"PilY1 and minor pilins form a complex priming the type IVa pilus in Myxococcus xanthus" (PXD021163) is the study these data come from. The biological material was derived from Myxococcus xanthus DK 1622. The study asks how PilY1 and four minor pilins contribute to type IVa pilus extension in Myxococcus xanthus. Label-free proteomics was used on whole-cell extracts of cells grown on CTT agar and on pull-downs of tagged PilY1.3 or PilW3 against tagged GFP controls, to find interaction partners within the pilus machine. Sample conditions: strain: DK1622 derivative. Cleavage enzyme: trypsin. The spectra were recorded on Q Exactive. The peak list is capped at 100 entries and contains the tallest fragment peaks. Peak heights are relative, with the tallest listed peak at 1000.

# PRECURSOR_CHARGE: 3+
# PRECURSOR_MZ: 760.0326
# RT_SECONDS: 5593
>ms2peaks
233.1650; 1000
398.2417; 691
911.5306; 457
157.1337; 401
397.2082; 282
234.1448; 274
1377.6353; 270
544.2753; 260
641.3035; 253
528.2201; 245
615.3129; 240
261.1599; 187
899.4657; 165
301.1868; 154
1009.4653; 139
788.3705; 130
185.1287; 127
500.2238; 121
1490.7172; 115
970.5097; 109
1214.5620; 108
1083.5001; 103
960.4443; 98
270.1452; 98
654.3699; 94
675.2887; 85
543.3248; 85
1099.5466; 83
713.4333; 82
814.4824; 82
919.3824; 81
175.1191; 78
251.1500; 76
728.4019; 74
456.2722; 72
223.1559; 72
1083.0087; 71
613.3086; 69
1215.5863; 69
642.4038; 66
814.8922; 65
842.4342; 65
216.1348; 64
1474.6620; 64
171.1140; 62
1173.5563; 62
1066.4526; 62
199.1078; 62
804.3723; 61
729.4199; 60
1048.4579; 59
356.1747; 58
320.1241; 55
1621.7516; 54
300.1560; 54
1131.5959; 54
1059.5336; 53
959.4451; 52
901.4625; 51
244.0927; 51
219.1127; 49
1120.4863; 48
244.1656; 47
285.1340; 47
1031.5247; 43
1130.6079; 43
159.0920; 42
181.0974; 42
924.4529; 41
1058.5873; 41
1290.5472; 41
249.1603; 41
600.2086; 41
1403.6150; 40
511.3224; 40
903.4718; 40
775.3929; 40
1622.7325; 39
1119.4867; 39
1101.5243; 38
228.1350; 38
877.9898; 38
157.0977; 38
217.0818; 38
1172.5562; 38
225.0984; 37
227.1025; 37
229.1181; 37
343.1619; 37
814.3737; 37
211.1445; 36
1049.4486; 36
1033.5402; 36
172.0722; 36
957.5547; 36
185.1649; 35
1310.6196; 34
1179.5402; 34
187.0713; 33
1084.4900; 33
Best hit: LFGDAFHIYDEAGNLAFYSK (0.98)
Elemental formula: C108H148N24O31
Explained intensity: 39%
Bond coverage: 14 of 19
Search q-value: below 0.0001
Protein's organism: Myxococcus xanthus
Precursor neutral mass: 2277.076 Da
Order not shown by the fragments: G3-H7, S19-K20
Peak annotations:
* 234.14 = y2
* 397.21 = y3
* 199.11 = y3(2+)
* 544.28 = y4
* 615.31 = y5
* 728.40 = y6
* 842.43 = y7
* 899.47 = y8
* 970.51 = y9
* 1099.55 = y10
* 1214.56 = y11
* 1377.64 = y12
* 1490.72 = y13
* 1009.47 = y18(2+)
* 1083.01 = y19(2+)
* 261.16 = b2
* 788.37 = b7
* 901.46 = b8
* 1179.54 = b10
* 216.13 = y2-H2O
* 233.17 = a2
* 244.09 = int. GDA
* 320.12 = int. FGD
* 356.17 = int. AFH
Likely co-fragmented peptide: TMRPEVMGGVGGFGGLFALPPGK, charge 3, m/z 759.06; its peaks: y3 301.19, y4 398.24, y5 511.32, b9 959.45, b12 1172.56